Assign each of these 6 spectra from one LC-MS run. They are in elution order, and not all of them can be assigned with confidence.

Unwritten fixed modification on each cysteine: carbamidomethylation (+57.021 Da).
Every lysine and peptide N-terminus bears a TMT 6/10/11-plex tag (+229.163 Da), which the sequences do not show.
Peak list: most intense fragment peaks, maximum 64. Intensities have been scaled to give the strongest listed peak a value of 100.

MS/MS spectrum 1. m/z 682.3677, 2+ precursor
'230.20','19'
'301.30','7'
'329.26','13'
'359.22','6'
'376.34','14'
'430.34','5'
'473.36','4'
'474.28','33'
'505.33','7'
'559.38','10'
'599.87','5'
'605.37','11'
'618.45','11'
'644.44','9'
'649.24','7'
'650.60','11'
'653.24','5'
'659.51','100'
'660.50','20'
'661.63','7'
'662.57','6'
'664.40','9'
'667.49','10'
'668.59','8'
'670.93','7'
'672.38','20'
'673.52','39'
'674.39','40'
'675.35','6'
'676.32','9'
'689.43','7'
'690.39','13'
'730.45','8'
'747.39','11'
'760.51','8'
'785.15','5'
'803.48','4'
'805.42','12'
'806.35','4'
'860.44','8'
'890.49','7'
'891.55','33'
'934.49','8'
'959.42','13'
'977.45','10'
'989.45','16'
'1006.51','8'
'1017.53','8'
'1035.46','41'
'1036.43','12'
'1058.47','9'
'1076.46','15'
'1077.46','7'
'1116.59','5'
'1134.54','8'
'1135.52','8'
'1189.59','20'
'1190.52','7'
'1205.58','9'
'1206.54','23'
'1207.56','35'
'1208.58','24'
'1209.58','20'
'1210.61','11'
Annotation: y4 = 474.28, y6 +T[+27.9949]S = 690.39, y7 +D = 805.42, y8 +E = 934.49, y9 +T = 1035.46, b1 +V = 329.26, b2 +T = 430.34, b3 +E = 559.38, b4 +D = 674.39, b5 +T[+27.9949] = 803.48, b6 +S = 890.49, b7 +S = 977.45, b8 +V = 1076.46, b9 +L = 1189.59, y6-H2O = 672.38, y9-H2O = 1017.53, b7-H2O = 959.42, b8-H2O = 1058.47, a1 = 301.30, prec-H2O++ = 673.52, b4 13C = 675.35, y7 13C = 806.35, y9 13C = 1036.43, b8 13C = 1077.46, b9 13C = 1190.52
Putative peptide: VTEDT[+27.9949]SSVLR [likely]; or VTEDTS[+27.9949]SVLR [long shot]

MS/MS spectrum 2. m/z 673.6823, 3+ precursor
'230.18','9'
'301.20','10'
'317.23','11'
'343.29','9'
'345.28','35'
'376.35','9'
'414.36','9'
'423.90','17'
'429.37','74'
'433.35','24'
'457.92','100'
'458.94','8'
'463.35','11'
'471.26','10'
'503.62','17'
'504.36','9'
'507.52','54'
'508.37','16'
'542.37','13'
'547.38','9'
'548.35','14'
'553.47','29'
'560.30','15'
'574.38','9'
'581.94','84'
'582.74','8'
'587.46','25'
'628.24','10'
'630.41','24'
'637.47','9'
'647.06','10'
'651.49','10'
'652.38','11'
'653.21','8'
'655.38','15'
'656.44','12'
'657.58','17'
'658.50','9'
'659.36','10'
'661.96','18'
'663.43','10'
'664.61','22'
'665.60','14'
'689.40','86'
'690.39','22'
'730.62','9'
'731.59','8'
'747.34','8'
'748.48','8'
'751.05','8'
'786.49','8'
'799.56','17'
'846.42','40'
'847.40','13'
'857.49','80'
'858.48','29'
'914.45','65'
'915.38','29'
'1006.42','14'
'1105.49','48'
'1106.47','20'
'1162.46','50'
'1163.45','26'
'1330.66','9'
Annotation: y1 +K = 376.35, y2 +S = 463.35, y4 +PT[+27.9949] = 689.40, y4++ = 345.28, y6 +PA = 857.49, y6++ = 429.37, y7 +G = 914.45, y7++ = 457.92, y8++ +V = 507.52, y9++ +C = 587.46, b3 +MAD = 547.38, b5 +EA = 747.34, b6 +V = 846.42, b7 +C = 1006.42, b7++ = 503.62, b8 +V = 1105.49, b8++ = 553.47, b9 +G = 1162.46, b9++ = 581.94, b10++ +P = 630.41, b11 +A = 1330.66, y4 13C = 690.39, b6 13C = 847.40, y6 13C = 858.48, y7 13C = 915.38, b8 13C = 1106.47, b9 13C = 1163.45
Putative peptide: MADEAVCVGPAPT[+27.9949]SK [likely]; or MADEAVCVGPAPTS[+27.9949]K [long shot]

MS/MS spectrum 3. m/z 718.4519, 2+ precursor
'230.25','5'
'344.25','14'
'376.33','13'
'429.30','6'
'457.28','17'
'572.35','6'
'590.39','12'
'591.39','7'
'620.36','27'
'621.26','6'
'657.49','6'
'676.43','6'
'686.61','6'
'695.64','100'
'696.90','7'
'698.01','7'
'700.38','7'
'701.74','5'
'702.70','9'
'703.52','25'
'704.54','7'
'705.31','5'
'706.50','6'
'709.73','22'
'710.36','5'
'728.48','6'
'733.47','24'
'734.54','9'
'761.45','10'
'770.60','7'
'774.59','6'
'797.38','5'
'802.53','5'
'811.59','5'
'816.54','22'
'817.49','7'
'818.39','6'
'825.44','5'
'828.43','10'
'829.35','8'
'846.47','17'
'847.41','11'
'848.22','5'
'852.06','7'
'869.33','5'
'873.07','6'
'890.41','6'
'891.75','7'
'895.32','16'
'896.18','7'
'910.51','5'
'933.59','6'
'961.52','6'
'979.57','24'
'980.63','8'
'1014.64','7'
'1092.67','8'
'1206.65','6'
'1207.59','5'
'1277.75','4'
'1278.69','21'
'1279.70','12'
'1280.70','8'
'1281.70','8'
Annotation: y1 +K = 376.33, y3 +S[+27.9949]V = 590.39, y4 +I = 703.52, y5 +I = 816.54, y6 +Y = 979.57, y7 +L = 1092.67, b1 +N = 344.25, b2 +L = 457.28, b3 +Y = 620.36, b4 +I = 733.47, b5 +I = 846.47, b6 +S[+27.9949] = 961.52, y3-H2O = 572.35, b5-H2O = 828.43, a2 = 429.30, a6 = 933.59, prec-H2O++ = 709.73, b3 13C = 621.26, y4 13C = 704.54, b4 13C = 734.54, y5 13C = 817.49, b5 13C = 847.41, y6 13C = 980.63
Putative peptide: NLYIIS[+27.9949]VK [very likely]
Monoisotopic mass: 1434.8852 Da | Mass error: +2.8 ppm

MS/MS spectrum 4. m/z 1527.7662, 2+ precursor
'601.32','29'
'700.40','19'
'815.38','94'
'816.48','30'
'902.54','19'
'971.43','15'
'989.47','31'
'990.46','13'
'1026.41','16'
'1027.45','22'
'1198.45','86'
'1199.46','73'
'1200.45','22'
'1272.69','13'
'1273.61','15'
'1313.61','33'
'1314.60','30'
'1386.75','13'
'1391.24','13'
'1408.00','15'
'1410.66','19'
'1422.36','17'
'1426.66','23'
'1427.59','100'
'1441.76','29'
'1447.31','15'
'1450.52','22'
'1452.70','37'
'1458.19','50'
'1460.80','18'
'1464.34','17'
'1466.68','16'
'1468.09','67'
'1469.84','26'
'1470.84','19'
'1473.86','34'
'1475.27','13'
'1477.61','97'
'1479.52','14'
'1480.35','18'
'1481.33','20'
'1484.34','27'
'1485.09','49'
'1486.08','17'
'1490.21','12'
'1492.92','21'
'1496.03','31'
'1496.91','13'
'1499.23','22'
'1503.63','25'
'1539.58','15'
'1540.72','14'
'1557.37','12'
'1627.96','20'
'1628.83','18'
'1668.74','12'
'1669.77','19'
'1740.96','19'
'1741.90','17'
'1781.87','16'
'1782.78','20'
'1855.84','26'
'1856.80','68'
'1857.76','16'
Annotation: y9 = 1026.41, y11 +TA = 1198.45, y12 +D = 1313.61, y13 +L = 1426.66, y14 +I = 1539.58, y15 +E = 1668.74, y16 +L = 1781.87, b3 +EIE = 601.32, b4 +V = 700.40, b5 +D = 815.38, b6 +S = 902.54, b7 +S = 989.47, b10 +PSV = 1272.69, b13 +LEI = 1627.96, b14 +L = 1740.96, b15 +D = 1855.84, b7-H2O = 971.43, b5 13C = 816.48, b7 13C = 990.46, y11 13C = 1199.46, y12 13C = 1314.60, y14 13C = 1540.72, b13 13C = 1628.83, b14 13C = 1741.90, y16 13C = 1782.78
Putative peptide: EIEVDSSPSVLEILDTAGTEQFASMR via the M+1 peak [very likely]
Monoisotopic mass: 3052.5114 Da

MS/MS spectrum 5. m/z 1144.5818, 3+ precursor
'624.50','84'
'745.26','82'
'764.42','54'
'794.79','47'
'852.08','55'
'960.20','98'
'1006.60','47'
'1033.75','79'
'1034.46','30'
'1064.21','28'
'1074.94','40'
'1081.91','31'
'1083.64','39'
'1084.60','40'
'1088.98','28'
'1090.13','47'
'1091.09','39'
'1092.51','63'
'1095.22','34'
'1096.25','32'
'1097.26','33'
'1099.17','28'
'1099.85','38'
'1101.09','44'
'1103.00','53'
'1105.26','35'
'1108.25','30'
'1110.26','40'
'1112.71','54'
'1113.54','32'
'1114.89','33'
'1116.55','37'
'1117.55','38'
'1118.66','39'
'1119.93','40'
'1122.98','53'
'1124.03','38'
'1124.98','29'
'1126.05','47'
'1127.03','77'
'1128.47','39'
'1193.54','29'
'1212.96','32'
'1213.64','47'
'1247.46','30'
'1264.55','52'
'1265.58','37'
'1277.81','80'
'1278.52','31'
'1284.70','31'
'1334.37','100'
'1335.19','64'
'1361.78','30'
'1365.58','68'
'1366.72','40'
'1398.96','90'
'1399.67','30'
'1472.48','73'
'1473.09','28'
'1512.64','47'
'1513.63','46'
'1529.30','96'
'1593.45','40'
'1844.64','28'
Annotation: y6 = 764.42, y8 +EI = 1006.60, y10 +EE = 1264.55, y11 +T = 1365.58, y12 +F = 1512.64, y18++ = 1092.51, b9++ = 624.50, b13++ = 852.08, b15++ +SE = 960.20, b16++ +F = 1033.75, b19++ +TEE = 1212.96, b20++ +E = 1277.81, b21++ +I = 1334.37, b22++ +E = 1398.96, b23++ +F = 1472.48, b25++ +LE = 1593.45, b8-H2O = 1116.55, y10-NH3 or b9 = 1247.46, y10 13C = 1265.58, y11 13C = 1366.72, y12 13C = 1513.63
Putative peptide: LHPDLQSNLLQVDSEFTEEEIEFLEAR via the M+1 peak [very likely]
Monoisotopic mass: 3429.7143 Da

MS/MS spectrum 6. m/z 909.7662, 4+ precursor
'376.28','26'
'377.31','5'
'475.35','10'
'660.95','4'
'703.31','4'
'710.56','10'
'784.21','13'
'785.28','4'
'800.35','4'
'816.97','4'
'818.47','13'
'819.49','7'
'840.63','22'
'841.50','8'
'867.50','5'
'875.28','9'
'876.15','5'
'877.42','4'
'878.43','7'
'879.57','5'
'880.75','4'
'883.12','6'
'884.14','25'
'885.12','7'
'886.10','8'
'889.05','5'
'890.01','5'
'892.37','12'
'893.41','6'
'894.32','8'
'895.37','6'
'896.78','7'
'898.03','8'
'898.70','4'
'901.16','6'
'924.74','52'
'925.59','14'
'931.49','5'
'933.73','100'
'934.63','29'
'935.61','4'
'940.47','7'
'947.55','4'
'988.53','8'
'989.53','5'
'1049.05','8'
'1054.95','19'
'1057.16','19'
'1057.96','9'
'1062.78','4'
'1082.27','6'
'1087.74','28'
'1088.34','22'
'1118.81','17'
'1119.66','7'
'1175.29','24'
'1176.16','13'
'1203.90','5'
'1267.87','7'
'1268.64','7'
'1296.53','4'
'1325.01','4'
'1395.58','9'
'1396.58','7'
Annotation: y1 +K = 376.28, y2 +V = 475.35, y4 +DL = 703.31, y5 +S[+27.9949] = 818.47, y6 +I = 931.49, y7 +G = 988.53, y14++ = 886.10, b8++ = 660.95, b9++ +V = 710.56, b10++ +F = 784.21, b11++ +L = 840.63, b12++ +S = 884.14, b13++ +V = 933.73, b16++ +PCI = 1118.81, b17++ +L = 1175.29, b18++ +G = 1203.90, b19++ +Q = 1267.87, b20++ +N = 1325.01, b13-H2O++ = 924.74, y1 13C = 377.31, y5 13C = 819.49, y7 13C = 989.53
Putative peptide: GLYGIKDDVFLSVPCILGQNGIS[+27.9949]DLVK [very likely]
Monoisotopic mass: 3635.0253 Da | Mass error: +2.9 ppm

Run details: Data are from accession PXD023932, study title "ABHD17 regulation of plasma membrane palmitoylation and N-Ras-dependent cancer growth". Organism(s): Homo sapiens. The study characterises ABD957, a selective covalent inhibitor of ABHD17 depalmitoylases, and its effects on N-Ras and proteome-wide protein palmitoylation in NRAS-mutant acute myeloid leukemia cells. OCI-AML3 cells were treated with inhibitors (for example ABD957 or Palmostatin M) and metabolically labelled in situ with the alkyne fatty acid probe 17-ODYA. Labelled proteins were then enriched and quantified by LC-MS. Digested with trypsin. Precursors were fragmented using CID. Fragment tolerance: 0.5 m/z.